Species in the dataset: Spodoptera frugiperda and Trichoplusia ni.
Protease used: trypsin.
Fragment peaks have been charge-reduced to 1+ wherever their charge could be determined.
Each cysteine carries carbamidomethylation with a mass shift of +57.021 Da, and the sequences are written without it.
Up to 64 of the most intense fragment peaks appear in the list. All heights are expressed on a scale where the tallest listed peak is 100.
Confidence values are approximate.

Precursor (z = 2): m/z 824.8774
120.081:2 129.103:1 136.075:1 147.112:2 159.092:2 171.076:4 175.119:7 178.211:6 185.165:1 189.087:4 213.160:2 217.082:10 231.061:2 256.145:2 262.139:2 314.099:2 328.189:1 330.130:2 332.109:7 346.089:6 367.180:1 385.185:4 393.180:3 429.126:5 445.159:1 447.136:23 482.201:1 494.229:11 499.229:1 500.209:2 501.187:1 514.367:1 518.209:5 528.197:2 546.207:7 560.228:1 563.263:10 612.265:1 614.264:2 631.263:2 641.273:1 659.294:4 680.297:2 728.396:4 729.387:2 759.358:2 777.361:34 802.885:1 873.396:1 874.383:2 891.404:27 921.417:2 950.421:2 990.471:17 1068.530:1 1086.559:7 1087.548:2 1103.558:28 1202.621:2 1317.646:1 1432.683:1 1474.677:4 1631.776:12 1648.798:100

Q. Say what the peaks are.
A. 129.103 is y1-H2O, 147.112 is y1, 159.092 is Imm-W, 185.165 is int(VL-CO), 189.087 is a2, 213.160 is int(VL), 217.082 is b2, 231.061 is int(DD), 262.139 is y2, 314.099 is b3-H2O, 328.189 is int(DVL), 330.130 is int(DDV), 332.109 is b3, 346.089 is int(DDD), 367.180 is int(PWT-H2O), 385.185 is int(PWT), 393.180 is y3, 429.126 is b4-H2O, 445.159 is int(DDDV), 447.136 is b4, 494.229 is y4, 499.229 is int(NPWT), 518.209 is a5, 528.197 is b5-H2O, 546.207 is b5, 641.273 is b6-H2O, 659.294 is b6, 759.358 is y6-H2O, 777.361 is y6, 873.396 is y7-H2O, 874.383 is y7-NH3, 891.404 is y7, 990.471 is y8, 1103.558 is y9, 1202.621 is y10, 1317.646 is y11, 1432.683 is y12

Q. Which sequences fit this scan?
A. TDDDVLVNPWTMDK
Posterior probability: 0.99
Lower-ranked matches: none found

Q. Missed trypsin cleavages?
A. Zero missed sites.

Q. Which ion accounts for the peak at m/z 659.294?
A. Ion b6 is the peak at m/z 659.294: the first 6 residues (TDDDVL), charge 1+.

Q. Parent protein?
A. Hexosyltransferase (LOC113494415, A0A7E5VJS7, Trichoplusia ni), residues 189 to 202.